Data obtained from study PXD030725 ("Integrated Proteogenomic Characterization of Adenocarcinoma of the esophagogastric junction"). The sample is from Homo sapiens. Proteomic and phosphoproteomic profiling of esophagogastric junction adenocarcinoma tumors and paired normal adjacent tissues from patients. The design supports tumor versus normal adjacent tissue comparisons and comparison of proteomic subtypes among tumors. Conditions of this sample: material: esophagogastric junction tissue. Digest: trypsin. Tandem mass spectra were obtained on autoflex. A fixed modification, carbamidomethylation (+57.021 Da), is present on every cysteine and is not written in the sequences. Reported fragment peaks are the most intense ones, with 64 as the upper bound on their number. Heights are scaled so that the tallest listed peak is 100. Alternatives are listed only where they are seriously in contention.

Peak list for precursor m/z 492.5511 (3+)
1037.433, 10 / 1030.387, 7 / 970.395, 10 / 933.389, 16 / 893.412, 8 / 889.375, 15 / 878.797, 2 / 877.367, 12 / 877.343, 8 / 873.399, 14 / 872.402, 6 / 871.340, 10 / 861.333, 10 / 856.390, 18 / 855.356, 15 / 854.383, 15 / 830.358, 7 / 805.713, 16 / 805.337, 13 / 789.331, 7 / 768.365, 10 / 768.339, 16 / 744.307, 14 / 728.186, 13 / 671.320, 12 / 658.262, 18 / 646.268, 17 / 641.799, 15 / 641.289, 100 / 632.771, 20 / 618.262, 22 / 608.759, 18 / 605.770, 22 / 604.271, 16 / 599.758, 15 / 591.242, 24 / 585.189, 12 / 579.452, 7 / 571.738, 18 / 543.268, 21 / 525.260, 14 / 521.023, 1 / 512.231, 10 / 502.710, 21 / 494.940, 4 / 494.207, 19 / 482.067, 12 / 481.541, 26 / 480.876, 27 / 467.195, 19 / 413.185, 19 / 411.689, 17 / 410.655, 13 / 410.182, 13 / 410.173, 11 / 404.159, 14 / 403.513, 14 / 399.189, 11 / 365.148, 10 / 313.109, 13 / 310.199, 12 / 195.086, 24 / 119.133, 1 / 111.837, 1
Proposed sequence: GHAGGSHSNQHQMK (confident, 99%)
Modified residues: none
Elemental formula: C58H90N24O20S
Precursor error: -11.5 ppm
Explained intensity: 35%
Bonds covered: 7 of 13
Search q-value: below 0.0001
Organism: Homo sapiens
Precursor neutral mass: 1474.631 Da
Identified fragments:
b2+	195.09
b6+	467.20
y4-H2O+	525.26
y4+	543.27
b12-NH3++	591.24
b12++	599.76
y11++	605.77
y12-NH3++	632.77
y12++	641.29
y5+	671.32
y6-NH3+	768.34
b9+	805.34
y7-H2O+	854.38
y7+	872.40
b10+	933.39